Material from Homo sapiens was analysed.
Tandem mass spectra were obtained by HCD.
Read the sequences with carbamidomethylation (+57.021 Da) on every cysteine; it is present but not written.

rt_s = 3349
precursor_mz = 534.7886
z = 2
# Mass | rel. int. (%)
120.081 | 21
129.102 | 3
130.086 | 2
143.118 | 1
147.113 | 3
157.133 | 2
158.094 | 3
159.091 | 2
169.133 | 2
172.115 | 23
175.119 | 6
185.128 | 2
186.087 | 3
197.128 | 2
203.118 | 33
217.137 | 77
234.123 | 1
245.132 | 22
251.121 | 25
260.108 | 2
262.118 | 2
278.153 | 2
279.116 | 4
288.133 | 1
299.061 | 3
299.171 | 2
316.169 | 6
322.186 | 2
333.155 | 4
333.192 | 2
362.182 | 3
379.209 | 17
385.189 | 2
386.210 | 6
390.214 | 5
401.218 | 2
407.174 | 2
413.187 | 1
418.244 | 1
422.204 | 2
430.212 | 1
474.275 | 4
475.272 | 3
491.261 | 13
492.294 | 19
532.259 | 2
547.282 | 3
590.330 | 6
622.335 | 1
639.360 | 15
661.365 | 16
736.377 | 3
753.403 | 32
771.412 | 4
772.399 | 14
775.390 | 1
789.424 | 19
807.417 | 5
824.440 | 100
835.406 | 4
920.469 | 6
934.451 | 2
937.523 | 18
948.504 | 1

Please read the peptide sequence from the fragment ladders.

A precursor at m/z 534.7886 with charge 2+ means a neutral mass of 1067.563 Da.

The y-ion series, read from the C-terminus, with a start of 19.018 (water plus a proton):
y1 175.119: +156.101 = R
y2 322.186: +147.067 = F
y3 379.209: +57.023 = G
y4 492.294: +113.085 = L/I
y5 639.360: +147.066 = F
y6 753.403: +114.043 = N
y7 824.440: +71.037 = A
y8 937.523: +113.083 = L/I
Remaining mass between the last y ion and MH+: 131.05 = M

In the b series, reading runs from the N-terminus and begins at a proton (1.007):
b2 245.132: +244.125 = a gap that may be F + P, or L/I + M (this step gives no order)
b3 316.169: +71.037 = A
b4 430.212: +114.043 = N

The matched sequence, MLANFLGFR, has a theoretical mass of 1067.559 Da. These steps cannot tell L from I.

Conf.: 99%
Peak labels: 824.440 [y7]; 217.137 [a2]; 753.403 [y6]; 245.132 [b2]; 120.081 [Imm-F]; 492.294 [y4]; 937.523 [y8]; 379.209 [y3]; 639.360 [y5]; 316.169 [b3]; 175.119 [y1]; 807.417 [y7-NH3]; 333.155 [int(ANF)]; 186.087 [int(AN)]; 158.094 [y1-NH3]; 736.377 [y6-NH3]; 362.182 [y3-NH3]; 157.133 [int(LA-CO)]; 299.171 [int(LAN)]; 322.186 [y2]; 185.128 [int(LA)]; 262.118 [int(NF)]; 622.335 [y5-NH3]; 234.123 [int(NF-CO)]; 430.212 [b4]; 413.187 [b4-NH3]